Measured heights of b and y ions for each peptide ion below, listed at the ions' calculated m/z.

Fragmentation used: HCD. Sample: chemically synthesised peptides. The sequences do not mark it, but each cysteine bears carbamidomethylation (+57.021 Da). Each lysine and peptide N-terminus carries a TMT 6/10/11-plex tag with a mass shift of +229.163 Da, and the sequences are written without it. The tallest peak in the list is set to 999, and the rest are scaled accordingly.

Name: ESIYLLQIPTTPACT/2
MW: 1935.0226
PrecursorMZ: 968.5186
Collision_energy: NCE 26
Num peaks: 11
280.096 170 y2
448.186 769 y4
549.234 140 y5
559.329 70 b3
722.392 50 b4
747.334 999 y7
835.476 160 b5
860.418 120 y8
948.560 210 b6
1076.619 549 b7
1189.703 949 b8

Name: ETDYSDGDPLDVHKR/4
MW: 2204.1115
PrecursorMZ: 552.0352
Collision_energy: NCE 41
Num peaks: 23
175.119 70 y1
335.222 30 y3^2
359.213 80 b1
365.228 20 y7^3
384.756 260 y4^2
442.269 100 y5^2
460.260 70 b2
498.811 120 y6^2
547.338 819 y7^2
575.287 999 b3
604.851 20 y8^2
633.362 90 y9^2
669.436 20 y3
690.875 70 y10^2
734.391 30 y11^2
738.351 160 b4
768.504 20 y4
825.383 40 b5
883.531 30 y5
940.410 20 b6
996.615 10 y6
1093.668 10 y7
1112.458 10 b8

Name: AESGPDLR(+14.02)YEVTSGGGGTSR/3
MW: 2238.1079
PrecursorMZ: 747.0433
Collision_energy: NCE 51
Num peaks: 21
175.119 999 y1
262.151 230 y2
301.207 809 b1
363.199 30 y3
420.220 60 y4
430.250 799 b2
477.242 50 y5
517.282 410 b3
534.263 100 y6
574.303 569 b4
591.284 160 y7
671.356 30 b5
678.317 160 y8
681.349 50 b10^2
727.373 30 y14^2
779.364 120 y9
786.383 589 b6
878.433 90 y10
899.467 80 b7
1007.475 40 y11
1170.539 50 y12

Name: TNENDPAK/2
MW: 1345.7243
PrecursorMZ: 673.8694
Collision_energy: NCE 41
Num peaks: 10
331.218 100 b1
376.276 300 y1
445.261 70 b2
447.313 30 y2
544.366 999 y3
574.303 70 b3
659.393 30 y4
688.346 80 b4
803.373 699 b5
971.463 30 b7

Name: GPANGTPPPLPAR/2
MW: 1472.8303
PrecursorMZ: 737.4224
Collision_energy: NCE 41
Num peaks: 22
175.119 789 y1
246.156 40 y2
287.192 619 b1
325.703 30 y6^2
343.209 390 y3
374.229 30 y7^2
384.244 90 b2
455.282 250 b3
456.293 60 y4
553.346 180 y5
569.324 360 b4
626.346 470 b5
650.398 270 y6
727.394 839 b6
747.451 999 y7
824.446 30 b7
848.499 80 y8
905.520 200 y9
1019.563 120 y10
1090.600 60 y11
1131.636 50 b10
1187.653 190 y12

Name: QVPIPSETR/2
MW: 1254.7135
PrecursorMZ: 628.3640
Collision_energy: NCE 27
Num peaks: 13
175.119 160 y1
276.167 999 y2
358.229 519 b1
457.297 789 b2
554.350 20 b3
589.294 120 y5
667.434 370 b4
702.378 10 y6
799.431 569 y7
851.519 20 b6
898.499 150 y8
980.561 280 b7
1081.609 30 b8

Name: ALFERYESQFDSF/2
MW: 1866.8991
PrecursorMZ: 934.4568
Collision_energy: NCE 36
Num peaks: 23
166.086 120 y1
253.118 150 y2
301.207 310 b1
368.145 10 y3
414.291 200 b2
505.287 20 b6^2
561.360 110 b3
569.808 170 b7^2
613.324 50 b8^2
677.354 220 b9^2
690.402 130 b4
750.888 120 b10^2
808.401 999 b11^2
846.503 20 b5
851.917 120 b12^2
1138.609 40 b7
1178.511 60 y9
1225.641 30 b8
1307.554 30 y10
1353.700 60 b9
1454.622 50 y11
1567.706 50 y12
1615.795 20 b11

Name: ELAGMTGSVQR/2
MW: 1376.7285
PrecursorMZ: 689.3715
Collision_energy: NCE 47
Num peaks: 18
175.119 799 y1
303.178 110 y2
359.213 999 b1
402.246 60 y3
472.297 400 b2
489.278 30 y4
543.334 320 b3
546.299 90 y5
600.355 729 b4
647.347 40 y6
731.396 270 b5
778.388 20 y7
832.444 90 b6
835.409 60 y8
889.465 120 b7
906.446 80 y9
976.497 60 b8
1019.530 80 y10

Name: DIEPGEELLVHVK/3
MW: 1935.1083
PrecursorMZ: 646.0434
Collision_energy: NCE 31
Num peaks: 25
306.705 819 y3^2
345.197 50 b1
356.239 260 y4^2
376.276 639 y1
412.781 120 y5^2
458.281 60 b2
469.323 100 y6^2
475.344 729 y2
533.845 40 y7^2
587.324 549 b3
612.403 999 y3
675.403 110 y10^2
684.377 10 b4
711.471 390 y4
731.393 170 b11^2
739.924 10 y11^2
741.398 60 b5
780.927 70 b12^2
824.556 110 y5
870.441 150 b6
937.640 20 y6
999.483 470 b7
1112.567 260 b8
1225.651 170 b9
1324.720 150 b10

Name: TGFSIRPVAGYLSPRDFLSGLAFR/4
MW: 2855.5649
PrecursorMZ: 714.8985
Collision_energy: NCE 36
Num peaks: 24
175.119 363 y1
446.266 636 b6^2
535.308 91 b3
563.330 91 y5
608.356 182 b10^2
611.351 91 b15^3
622.340 272 b4
649.693 182 b16^3
650.362 363 y6
689.888 363 b11^2
735.424 91 b5
746.430 272 b12^2
763.446 182 y7
784.428 182 b20^3
789.946 363 b13^2
822.123 272 b21^3
842.792 91 y23^3
845.802 454 b22^3
849.952 182 y15^2
885.470 454 y16^2
894.825 182 b23^3
910.515 272 y8
983.531 999 y18^2
1025.542 182 y9

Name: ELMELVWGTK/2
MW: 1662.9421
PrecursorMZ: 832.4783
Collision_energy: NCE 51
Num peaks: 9
359.213 999 b1
376.276 100 y1
472.297 500 b2
477.323 30 y2
534.345 50 y3
603.337 230 b3
720.424 10 y4
732.380 190 b4
845.464 20 b5

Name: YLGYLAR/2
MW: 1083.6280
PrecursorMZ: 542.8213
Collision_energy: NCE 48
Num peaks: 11
175.119 999 y1
246.156 120 y2
359.240 60 y3
393.234 509 b1
506.318 260 b2
522.303 30 y4
563.339 879 b3
579.325 90 y5
692.409 80 y6
726.402 260 b4
839.486 30 b5

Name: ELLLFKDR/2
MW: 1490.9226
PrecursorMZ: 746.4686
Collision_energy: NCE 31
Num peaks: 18
175.119 959 y1
290.146 40 y2
359.213 330 b1
454.282 20 y5^2
472.297 210 b2
567.366 260 y7^2
585.381 240 b3
601.899 40 b6^2
647.404 50 y3
659.413 749 b7^2
698.465 210 b4
794.472 180 y4
845.533 60 b5
907.556 220 y5
1020.640 210 y6
1133.724 270 y7
1202.791 40 b6
1317.818 999 b7

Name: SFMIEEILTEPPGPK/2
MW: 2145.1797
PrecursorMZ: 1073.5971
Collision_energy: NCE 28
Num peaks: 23
317.202 50 b1
376.276 50 y1
464.271 60 b2
473.328 110 y2
530.350 130 y3
595.311 140 b3
627.403 180 y4
708.395 120 b4
724.456 999 y5
837.438 120 b5
853.498 60 y6
954.546 100 y7
966.480 260 b6
1067.630 90 y8
1079.564 250 b7
1180.714 40 y9
1192.649 180 b8
1293.696 90 b9
1309.756 20 y10
1422.739 160 b10
1438.799 30 y11
1519.792 10 b11
1551.883 10 y12